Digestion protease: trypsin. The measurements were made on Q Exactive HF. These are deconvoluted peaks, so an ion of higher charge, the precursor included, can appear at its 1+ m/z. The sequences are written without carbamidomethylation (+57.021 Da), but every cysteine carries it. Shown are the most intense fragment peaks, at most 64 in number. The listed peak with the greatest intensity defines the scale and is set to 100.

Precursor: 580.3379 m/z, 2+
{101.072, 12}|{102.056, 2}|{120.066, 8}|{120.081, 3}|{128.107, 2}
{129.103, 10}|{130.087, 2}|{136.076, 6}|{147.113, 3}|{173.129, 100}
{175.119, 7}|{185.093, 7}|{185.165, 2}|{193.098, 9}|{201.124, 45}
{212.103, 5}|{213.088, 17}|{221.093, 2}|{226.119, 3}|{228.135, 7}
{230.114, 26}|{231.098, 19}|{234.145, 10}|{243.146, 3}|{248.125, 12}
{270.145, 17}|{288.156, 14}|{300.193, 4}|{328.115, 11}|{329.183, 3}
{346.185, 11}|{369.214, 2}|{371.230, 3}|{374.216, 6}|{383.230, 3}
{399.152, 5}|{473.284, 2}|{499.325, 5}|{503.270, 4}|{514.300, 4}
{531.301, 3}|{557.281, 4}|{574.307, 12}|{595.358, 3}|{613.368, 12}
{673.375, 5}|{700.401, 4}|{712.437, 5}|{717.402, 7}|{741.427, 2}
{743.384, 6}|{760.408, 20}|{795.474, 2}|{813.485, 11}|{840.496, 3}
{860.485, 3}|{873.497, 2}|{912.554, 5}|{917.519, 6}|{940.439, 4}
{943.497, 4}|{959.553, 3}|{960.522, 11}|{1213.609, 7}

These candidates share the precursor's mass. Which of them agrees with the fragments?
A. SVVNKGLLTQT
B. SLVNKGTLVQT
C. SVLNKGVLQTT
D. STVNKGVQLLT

Answer: B

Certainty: very high, 99%
Marked peaks:
120.066  y1+
248.125  y2+
860.485  y8+
959.553  y9+
201.124  b2+
300.193  b3+
700.401  b7+
813.485  b8+
912.554  b9+
102.056  y1-H2O+
230.114  y2-H2O+
231.098  y2-NH3+
329.183  y3-H2O+
795.474  b8-H2O+
173.129  a2+
228.135  int(VQ)
243.146  int(NK)
371.230  int(GTLV)
101.072  immonium Q